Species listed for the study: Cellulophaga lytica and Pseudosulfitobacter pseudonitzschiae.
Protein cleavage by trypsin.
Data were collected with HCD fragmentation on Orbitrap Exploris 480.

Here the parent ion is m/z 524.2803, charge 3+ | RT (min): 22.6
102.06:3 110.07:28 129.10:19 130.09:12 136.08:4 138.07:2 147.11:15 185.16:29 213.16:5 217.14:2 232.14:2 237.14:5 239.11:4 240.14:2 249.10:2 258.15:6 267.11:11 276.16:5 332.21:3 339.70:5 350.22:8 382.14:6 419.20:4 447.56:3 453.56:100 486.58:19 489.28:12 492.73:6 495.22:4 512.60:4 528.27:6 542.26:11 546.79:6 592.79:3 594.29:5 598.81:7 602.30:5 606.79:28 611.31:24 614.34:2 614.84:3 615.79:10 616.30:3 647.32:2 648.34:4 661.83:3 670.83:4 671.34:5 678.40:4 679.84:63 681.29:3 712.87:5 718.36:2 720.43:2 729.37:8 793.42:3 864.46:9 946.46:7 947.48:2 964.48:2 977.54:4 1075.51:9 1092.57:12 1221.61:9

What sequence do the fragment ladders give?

The precursor is at m/z 524.2803, its charge is 3+, and its neutral mass is 1569.819 Da.

Start at 19.018 (water plus a proton) and follow the y series from the C-terminus:
y1 147.11: +128.09 = K
y2 276.16: +129.05 = E
y ion 678.40: +402.24 = unidentified residues
y ion 793.42: +115.02 = D
y ion 864.46: +71.04 = A
y ion 977.54: +113.08 = L/I
y ion 1092.57: +115.03 = D
y ion 1221.61: +129.04 = E
Step from the last y ion to MH+: 349.22 = unidentified residues

b series | from N-terminus | start H+ (1.007):
b2 213.16: +212.15 = a gap (could be L/I + V, in either order)
b3 350.22: +137.06 = H
b5 594.29: +244.07 = a gap (could be D + E, or M(+15.99) + P, in either order)

Result: [212.15 Da]HEDLAD[402.24 Da]EK, incomplete where a mass is shown. Each L may be isoleucine.

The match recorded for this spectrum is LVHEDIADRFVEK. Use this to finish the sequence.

212.15 Da is LV, whose residues add up to 212.152.
402.24 Da is RFV, whose residues add up to 402.238.
The peptide's calculated mass is 1569.815 Da.

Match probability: 99%
What each peak is:
102.06 → immonium E
110.07 → immonium H
129.10 → y1-18
130.09 → y1-17
147.11 → y1
185.16 → a2
213.16 → b2
237.14 → VH internal
239.11 → HE-28 internal
240.14 → b4^2+
249.10 → HE-18 internal
258.15 → y2-18
267.11 → HE internal
276.16 → y2
332.21 → b3-18
339.70 → y5^2+
350.22 → b3
382.14 → HED internal
453.56 → y11^3+
486.58 → y12^3+
489.28 → y8^2+
495.22 → HEDI internal
546.79 → y9^2+
594.29 → b5
598.81 → b10^2+
602.30 → y10-18^2+
611.31 → y10^2+
648.34 → b11^2+
670.83 → y11-18^2+
671.34 → y11-18^2+ isotope
678.40 → y5
679.84 → y11^2+
712.87 → b12^2+
729.37 → y12^2+
793.42 → y6
864.46 → y7
977.54 → y8
1092.57 → y9
1221.61 → y10